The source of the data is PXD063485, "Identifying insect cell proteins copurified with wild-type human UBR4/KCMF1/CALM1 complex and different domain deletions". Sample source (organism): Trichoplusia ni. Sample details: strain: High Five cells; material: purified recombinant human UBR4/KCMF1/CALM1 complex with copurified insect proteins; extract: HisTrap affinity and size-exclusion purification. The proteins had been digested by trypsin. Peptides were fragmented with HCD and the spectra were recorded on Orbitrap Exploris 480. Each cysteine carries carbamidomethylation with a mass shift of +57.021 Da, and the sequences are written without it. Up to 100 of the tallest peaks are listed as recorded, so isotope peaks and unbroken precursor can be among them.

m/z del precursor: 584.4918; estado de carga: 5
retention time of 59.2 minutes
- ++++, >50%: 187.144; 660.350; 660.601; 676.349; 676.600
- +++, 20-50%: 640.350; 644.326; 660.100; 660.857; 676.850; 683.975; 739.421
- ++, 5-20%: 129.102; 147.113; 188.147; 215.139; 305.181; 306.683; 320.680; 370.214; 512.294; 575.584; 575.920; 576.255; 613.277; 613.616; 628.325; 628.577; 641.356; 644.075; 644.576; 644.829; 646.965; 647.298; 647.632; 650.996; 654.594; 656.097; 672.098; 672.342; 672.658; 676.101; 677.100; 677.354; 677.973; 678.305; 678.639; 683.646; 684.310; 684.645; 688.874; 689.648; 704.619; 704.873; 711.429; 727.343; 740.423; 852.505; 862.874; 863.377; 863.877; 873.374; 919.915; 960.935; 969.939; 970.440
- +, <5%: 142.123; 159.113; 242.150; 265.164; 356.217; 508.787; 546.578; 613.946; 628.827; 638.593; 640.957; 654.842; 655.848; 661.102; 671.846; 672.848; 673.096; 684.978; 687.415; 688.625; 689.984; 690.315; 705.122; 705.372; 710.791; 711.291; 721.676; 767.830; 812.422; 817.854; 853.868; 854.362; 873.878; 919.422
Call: QRLNQVLQTLSSDDGRSSRNGEGDTGK (90%)
Theoretical neutral mass: 2917.4238 Da | Precursor error: -0.4 ppm | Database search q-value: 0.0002 | Organism: Trichoplusia ni | Residues whose order the peaks leave open: Q1-N4, S12-D24, T25-G26
Assigned peaks: {"147.113": "y1 +K", "305.181": "y3 +TG", "546.578": "y16^3+", "862.874": "y17^2+ +S", "575.584": "y17^3+", "919.422": "y18^2+ +L", "613.277": "y18^3+", "969.939": "y19^2+ +T", "646.965": "y19^3+", "689.648": "y20^3+ +Q", "727.343": "y21^3+ +L", "512.294": "b4", "640.350": "b5 +Q", "320.680": "b5^2+", "739.421": "b6 +V", "370.214": "b6^2+", "852.505": "b7 +L", "129.102": "y1-18", "853.868": "y17-18^2+", "960.935": "y19-18^2+", "711.429": "a6", "575.920": "y17^3+ M+1", "576.255": "y17^3+ M+2", "613.616": "y18^3+ M+1", "613.946": "y18^3+ M+2", "641.356": "b5 M+1", "647.298": "y19^3+ M+1", "647.632": "y19^3+ M+2", "689.984": "y20^3+ M+1", "690.315": "y20^3+ M+2", "740.423": "b6 M+1", "854.362": "y17-18^2+ M+1", "863.377": "y17^2+ M+1", "863.877": "y17^2+ M+2", "970.440": "y19^2+ M+1"}